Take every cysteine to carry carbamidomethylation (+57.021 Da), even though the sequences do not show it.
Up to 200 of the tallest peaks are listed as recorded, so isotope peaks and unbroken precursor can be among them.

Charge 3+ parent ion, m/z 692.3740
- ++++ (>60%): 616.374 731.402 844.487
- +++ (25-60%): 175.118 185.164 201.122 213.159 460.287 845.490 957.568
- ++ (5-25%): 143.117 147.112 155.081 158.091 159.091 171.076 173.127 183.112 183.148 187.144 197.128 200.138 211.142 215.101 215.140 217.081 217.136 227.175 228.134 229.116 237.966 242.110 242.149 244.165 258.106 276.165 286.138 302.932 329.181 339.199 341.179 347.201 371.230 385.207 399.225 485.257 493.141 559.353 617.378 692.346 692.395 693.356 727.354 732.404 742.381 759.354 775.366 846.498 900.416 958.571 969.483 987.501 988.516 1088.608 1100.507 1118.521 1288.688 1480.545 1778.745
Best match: IVTSLGDTAEMIIDGVLATR
Probability: 99%
Modified residues: none | Molecular formula: C89H155N23O31S | Share of listed intensity explained: 71% | Bonds covered: 12 of 19 | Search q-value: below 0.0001
Peaks accounted for: 175.118 y(1), 276.165 y(2), 347.201 y(3), 460.287 y(4), 559.353 y(5), 616.374 y(6), 731.402 y(7), 844.487 y(8), 957.568 y(9), 1088.608 y(10), 1288.688 y(12), 213.159 b(2), 987.501 b(10), 158.091 y(1)-NH3, 969.483 b(10)-H2O, 185.164 a(2), 173.127 internal VT-CO, 183.112 internal VT-H2O, 201.122 internal VT, 217.081 internal DT, 227.175 internal II, 229.116 internal ID, 286.138 internal LGD, 385.207 internal IDGV, 399.225 internal IIDG, 617.378 y(6) 13C, 732.404 y(7) 13C, 845.490 y(8) 13C, 846.498 y(8) 13C2, 958.571 y(9) 13C

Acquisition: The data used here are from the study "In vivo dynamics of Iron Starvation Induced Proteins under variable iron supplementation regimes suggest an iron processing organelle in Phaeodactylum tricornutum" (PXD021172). The sample analysed here came from Phaeodactylum tricornutum. Conditions of this sample: material: cells. The protein sample was treated with trypsin for digestion. Mass spectrometer: Q Exactive Plus.